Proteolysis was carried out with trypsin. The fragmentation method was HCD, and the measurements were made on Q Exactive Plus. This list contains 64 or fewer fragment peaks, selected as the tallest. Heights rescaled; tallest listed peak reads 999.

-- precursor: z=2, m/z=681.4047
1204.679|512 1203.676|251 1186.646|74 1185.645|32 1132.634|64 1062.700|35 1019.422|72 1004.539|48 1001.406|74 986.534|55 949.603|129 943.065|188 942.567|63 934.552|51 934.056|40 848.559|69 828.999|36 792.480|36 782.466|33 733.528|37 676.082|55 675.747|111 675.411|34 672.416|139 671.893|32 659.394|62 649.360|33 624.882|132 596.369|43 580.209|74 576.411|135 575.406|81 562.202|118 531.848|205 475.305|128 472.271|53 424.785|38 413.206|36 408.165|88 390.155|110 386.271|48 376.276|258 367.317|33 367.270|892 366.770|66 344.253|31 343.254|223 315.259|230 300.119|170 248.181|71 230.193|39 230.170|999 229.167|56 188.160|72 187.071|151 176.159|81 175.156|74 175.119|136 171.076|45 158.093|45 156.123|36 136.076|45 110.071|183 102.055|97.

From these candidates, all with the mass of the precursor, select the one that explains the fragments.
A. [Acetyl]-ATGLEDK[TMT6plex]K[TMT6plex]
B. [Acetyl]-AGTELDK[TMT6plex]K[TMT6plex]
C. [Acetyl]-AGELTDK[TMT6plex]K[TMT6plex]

It is C, [Acetyl]-AGELTDK[TMT6plex]K[TMT6plex]. Ion matches (b and y): 5 for A, 7 for B and 13 for C.

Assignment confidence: 0.99
Marked peaks: y1 at 376.276; y2 at 733.528; y3 at 848.559; y4 at 949.603; y4++ at 475.305; y5 at 1062.700; y5++ at 531.848; y6++ at 596.369; y7++ at 624.882; b2 at 171.076; b3 at 300.119; b4 at 413.206; b7 at 986.534; imm(E) at 102.055; intact tag at 230.170